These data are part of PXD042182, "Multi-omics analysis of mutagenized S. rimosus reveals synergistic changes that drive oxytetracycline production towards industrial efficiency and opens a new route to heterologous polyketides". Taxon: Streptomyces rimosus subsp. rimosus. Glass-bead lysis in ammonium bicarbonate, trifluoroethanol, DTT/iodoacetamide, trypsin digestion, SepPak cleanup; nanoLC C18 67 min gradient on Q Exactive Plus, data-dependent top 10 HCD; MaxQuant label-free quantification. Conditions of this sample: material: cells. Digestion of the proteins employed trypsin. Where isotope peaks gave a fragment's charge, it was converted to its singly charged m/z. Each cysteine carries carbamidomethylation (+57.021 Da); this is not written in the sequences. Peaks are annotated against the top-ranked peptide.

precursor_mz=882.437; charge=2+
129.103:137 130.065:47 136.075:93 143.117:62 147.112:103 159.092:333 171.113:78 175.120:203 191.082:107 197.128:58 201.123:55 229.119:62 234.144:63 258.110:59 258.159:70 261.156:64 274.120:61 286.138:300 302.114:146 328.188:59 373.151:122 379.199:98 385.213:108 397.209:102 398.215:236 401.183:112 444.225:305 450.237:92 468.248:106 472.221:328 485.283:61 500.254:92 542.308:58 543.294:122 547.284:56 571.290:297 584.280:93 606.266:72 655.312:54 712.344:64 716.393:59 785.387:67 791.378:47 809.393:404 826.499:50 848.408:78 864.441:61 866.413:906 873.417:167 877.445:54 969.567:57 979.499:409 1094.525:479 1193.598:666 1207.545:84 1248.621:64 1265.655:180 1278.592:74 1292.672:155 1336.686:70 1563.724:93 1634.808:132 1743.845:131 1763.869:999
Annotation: y1 (147.112), y3 (261.156), y4 (398.215), y6 (584.280), y7 (655.312), y8 (712.344), y9 (809.393), y10 (866.413), y11 (979.499), y12 (1094.525), y13 (1193.598), y14 (1292.672), b2 (171.113), b3 (286.138), b4 (472.221), b5 (571.290), b7 (785.387), y1-H2O (129.103), y9-H2O (791.378), y10-H2O (848.408), a2 (143.117), a4 (444.225), a5 (543.294), precursor (1763.869), internal-DI-CO (201.123), internal-DI (229.119), internal-AGE (258.110), internal-DW-CO (274.120), internal-DW (302.114), internal-VDI (328.188), internal-ADW (373.151), internal-DWV (401.183), internal-DWVV (500.254), Imm-W (159.092)
Rank 1: VADWVVDIGPGAGEHGGK 0.99
Modifications: none
Elemental formula: C78H118N22O25
Theoretical neutral mass: 1762.8638 Da
Explained intensity: 74%
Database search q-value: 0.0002
Protein: UvrABC system protein A (uvrA4, A0ABY3Z8P0)
Species: Streptomyces rimosus
Order taken from the database: V1-A2, G13-E14